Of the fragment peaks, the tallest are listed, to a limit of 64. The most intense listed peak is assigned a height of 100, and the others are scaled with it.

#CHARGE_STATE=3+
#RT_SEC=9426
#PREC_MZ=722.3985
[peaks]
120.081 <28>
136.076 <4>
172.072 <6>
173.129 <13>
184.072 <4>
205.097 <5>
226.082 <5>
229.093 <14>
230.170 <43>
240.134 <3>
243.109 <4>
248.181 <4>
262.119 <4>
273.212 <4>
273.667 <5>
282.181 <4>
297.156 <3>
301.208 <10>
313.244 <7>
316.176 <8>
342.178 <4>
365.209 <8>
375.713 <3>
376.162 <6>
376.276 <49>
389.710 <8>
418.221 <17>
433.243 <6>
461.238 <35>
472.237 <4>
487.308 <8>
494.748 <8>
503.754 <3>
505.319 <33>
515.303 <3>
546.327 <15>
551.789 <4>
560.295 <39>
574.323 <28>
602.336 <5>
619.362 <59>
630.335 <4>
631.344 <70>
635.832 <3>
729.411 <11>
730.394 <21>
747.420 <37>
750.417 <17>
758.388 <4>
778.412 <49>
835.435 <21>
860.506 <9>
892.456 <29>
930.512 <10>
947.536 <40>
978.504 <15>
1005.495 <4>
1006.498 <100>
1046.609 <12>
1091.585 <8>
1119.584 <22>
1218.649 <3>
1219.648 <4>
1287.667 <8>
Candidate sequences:
* [TMT6plex]-AC[Carbamidomethyl]IGFGGNLVSIQNEK[TMT6plex] (confidence 99%)
Mods: a TMT 6/10/11-plex tag on the N-terminus, carbamidomethylation on C2 and a TMT 6/10/11-plex tag on K16
Precursor mass error: +0.9 ppm
Intensity explained: 84%
Backbone bonds with an ion: 15 of 15
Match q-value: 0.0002
Neutral mass: 2164.174 Da
Explained peaks:
ion	m/z
y1	376.28
y2	505.32
y3	619.36
y4	747.42
y5	860.51
y6	947.54
y7	1046.61
b1	301.21
b2	461.24
b3	574.32
b4	631.34
b5	778.41
b6	835.44
b7	892.46
b8	1006.50
b9	1119.58
b10	1218.65
y2-H2O	487.31
y3-NH3	602.34
y4-H2O	729.41
y4-NH3	730.39
y4-H2O^2	365.21
y6-NH3	930.51
b11-H2O	1287.67
a1	273.21
a2	433.24
a3	546.33
a5	750.42
a8	978.50
a9	1091.59
int GN	172.07
int GF	205.10
int GGN	229.09
int QN	243.11
int GFG	262.12
int GGNL	342.18
int FGGN	376.16
F immonium	120.08
intact tag	230.17
b10+i	1219.65

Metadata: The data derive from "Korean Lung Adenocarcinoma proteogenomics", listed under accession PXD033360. The origin of the sample is Homo sapiens. The sample: material: lung tissue; clinical group: never-smoker lung adenocarcinoma without EGFR or ALK alteration; extract: tryptic peptides, high-pH reversed-phase fraction, global proteome; fraction: 13. The digesting enzyme was trypsin. Recorded with HCD fragmentation (instrument: Q Exactive).